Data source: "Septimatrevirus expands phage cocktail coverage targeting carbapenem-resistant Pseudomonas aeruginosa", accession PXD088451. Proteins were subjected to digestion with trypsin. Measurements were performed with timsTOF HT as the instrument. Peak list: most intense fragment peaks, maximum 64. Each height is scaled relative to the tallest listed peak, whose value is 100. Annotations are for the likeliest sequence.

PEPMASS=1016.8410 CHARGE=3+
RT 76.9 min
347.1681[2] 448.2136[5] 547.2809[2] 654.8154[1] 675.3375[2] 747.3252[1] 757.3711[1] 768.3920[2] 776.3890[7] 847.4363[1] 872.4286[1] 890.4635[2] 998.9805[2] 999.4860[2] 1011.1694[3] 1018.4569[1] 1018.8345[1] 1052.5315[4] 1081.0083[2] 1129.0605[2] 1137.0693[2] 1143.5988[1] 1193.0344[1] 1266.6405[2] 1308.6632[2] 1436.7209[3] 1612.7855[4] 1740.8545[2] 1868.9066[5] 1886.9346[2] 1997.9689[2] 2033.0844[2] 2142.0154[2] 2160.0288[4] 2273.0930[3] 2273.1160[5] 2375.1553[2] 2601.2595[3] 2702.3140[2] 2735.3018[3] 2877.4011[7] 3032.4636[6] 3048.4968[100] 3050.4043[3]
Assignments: 347.1681 [y3+]; 448.2136 [y4+]; 547.2809 [y5+]; 675.3375 [y6+]; 776.3890 [y7+]; 1052.5315 [y9+]; 1308.6632 [y11+]; 1436.7209 [y12+]; 768.3920 [y13++]; 847.4363 [y15++]; 1266.6405 [y22++]; 757.3711 [b15++]; 1612.7855 [b16+]; 1740.8545 [b17+]; 1868.9066 [b18+]; 998.9805 [b19++]; 2160.0288 [b20+]; 2273.1160 [b21+]; 1137.0693 [b21++]; 2601.2595 [b24+]; 2702.3140 [b25+]; 747.3252 [b8-H2O+]; 2142.0154 [b20-H2O+]; 1011.1694 [p-NH3+++]; 3048.4968 [p+]; 999.4860 [b19++ M+1]
Peptide call: ATAN[Deamidated]GTFTYGKEISAVQQQYITQVTGDR, 80%